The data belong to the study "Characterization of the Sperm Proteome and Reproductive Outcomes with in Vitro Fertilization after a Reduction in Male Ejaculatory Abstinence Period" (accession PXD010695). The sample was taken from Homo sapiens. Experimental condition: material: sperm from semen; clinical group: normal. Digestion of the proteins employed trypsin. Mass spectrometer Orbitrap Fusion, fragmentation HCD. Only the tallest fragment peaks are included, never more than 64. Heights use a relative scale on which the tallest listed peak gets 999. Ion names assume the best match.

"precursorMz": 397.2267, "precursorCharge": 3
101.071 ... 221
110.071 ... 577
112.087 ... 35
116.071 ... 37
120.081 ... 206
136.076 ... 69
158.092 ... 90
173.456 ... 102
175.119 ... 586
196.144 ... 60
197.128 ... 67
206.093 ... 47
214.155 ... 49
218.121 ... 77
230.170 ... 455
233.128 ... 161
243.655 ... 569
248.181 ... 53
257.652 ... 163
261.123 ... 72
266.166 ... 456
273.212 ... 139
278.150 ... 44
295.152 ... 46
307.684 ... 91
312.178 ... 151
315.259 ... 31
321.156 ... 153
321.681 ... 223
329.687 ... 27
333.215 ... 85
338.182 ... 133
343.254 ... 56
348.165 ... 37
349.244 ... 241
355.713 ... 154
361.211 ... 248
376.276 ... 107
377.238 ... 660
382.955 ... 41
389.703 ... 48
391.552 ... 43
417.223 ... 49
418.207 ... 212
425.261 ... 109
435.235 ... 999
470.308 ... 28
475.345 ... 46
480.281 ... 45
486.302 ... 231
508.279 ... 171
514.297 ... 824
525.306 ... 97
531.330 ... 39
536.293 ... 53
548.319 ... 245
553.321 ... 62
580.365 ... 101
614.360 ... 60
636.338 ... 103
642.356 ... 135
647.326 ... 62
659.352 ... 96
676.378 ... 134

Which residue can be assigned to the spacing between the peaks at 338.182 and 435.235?
Observed 97.053, residue mass 97.053, matched to proline (P).

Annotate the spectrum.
{"y(1)+ +R": 175.119, "y(2)+ +Y": 338.182, "y(3)+ +P": 435.235, "y(3)++": 218.121, "y(4)+ +L": 548.319, "y(5)+ +Q": 676.378, "b(1)+ +[TMT6plex]-F": 377.238, "b(2)+ +H": 514.297, "b(2)++": 257.652, "b(3)+ +Q": 642.356, "b(3)++": 321.681, "b(6)++ +LPY": 508.279, "y(1)-NH3+": 158.092, "y(2)-NH3+": 321.156, "y(3)-H2O+": 417.223, "y(3)-NH3+": 418.207, "y(5)-NH3+": 659.352, "a(1)+": 349.244, "a(2)+": 486.302, "a(3)+": 614.360, "p-NH3+++": 391.552, "internal-PY-CO": 233.128, "internal-PY": 261.123, "imm Q": 101.071, "imm H": 110.071, "imm R-NH3": 112.087, "imm F": 120.081, "imm Y": 136.076, "whole tag": 230.170}

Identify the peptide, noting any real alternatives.
[TMT6plex]-FHQLPYR
Assignment confidence: secure, 99%

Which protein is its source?
LETM1 domain-containing protein 1 (LETMD1, Q6P1Q0), residues 117 to 123.

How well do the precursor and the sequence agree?
Referenced to the computed m/z of 397.2275, the error is -2.0 ppm.